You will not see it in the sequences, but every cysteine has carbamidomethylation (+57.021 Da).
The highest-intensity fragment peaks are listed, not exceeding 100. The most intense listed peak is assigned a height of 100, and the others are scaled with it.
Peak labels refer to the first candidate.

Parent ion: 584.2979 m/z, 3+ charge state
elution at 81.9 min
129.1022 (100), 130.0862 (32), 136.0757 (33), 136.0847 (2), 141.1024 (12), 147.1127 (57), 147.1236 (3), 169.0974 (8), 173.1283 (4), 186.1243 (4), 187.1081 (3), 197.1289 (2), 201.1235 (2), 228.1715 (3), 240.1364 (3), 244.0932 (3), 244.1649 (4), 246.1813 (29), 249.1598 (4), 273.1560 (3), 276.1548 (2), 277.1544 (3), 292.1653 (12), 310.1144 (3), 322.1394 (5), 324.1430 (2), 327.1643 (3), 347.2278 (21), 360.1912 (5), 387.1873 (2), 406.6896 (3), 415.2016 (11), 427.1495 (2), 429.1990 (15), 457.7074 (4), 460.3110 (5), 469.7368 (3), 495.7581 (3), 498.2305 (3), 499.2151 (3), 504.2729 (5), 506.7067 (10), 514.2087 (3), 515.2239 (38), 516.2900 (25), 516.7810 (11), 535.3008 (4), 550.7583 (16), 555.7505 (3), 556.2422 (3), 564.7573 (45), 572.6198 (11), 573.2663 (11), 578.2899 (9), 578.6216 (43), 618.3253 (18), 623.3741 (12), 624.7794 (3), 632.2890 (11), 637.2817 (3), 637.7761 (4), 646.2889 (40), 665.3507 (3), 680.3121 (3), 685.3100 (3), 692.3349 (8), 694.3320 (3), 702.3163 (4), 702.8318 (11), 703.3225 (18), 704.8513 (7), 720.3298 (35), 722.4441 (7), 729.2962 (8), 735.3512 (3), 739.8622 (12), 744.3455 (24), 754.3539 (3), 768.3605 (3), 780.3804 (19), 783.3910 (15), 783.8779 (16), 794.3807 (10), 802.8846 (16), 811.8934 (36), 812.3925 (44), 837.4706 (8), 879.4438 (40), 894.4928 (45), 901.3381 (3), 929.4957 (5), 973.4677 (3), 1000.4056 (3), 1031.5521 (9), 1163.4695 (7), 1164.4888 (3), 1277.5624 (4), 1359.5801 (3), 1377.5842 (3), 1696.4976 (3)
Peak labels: {"129.1022": "y1-H2O", "130.0862": "y1-NH3", "136.0757": "Imm-Y", "147.1127": "y1", "169.0974": "b2-NH3", "173.1283": "TV-CO internal", "186.1243": "b2", "201.1235": "TV internal", "228.1715": "y2-H2O", "244.0932": "AGD internal", "246.1813": "y2", "249.1598": "YL-CO internal", "273.1560": "b3", "277.1544": "YL internal", "310.1144": "HGD internal", "327.1643": "b4-NH3", "347.2278": "y3", "429.1990": "b9²⁺", "457.7074": "b10²⁺", "460.3110": "y4", "498.2305": "b6-H2O", "499.2151": "b6-NH3", "506.7067": "b11-NH3²⁺", "515.2239": "b11²⁺", "555.7505": "b12-H2O²⁺", "556.2422": "b7-NH3", "564.7573": "b12²⁺", "573.2663": "b7", "578.2899": "parent-H2O³⁺", "578.6216": "parent-NH3³⁺", "618.3253": "y11²⁺", "623.3741": "y5", "637.2817": "b13-H2O²⁺", "637.7761": "b13-NH3²⁺", "646.2889": "b13²⁺", "692.3349": "a8", "702.3163": "b8-H2O", "702.8318": "b14²⁺", "720.3298": "b8", "722.4441": "y6", "739.8622": "y14²⁺", "744.3455": "b15-H2O²⁺", "783.3910": "y15²⁺", "794.3807": "b16-NH3²⁺", "802.8846": "b16²⁺", "811.8934": "y16²⁺", "812.3925": "y16²⁺ isotope", "837.4706": "y7", "894.4928": "y8", "1031.5521": "y9"}
Proposed sequence: KGSAGDGFHGDVYLTVK - 0.99
Mods: none | Mass error: +1.9 ppm | Bonds covered: 14 of 16 | From protein: DNA ligase 3 (LIG3, P49916) | Position in protein: 292-308 | Species: Homo sapiens

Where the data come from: The sample was sourced from Homo sapiens. Experimental condition: strain: LoVo. Protein cleavage by trypsin. The technique used to fragment the peptides was HCD.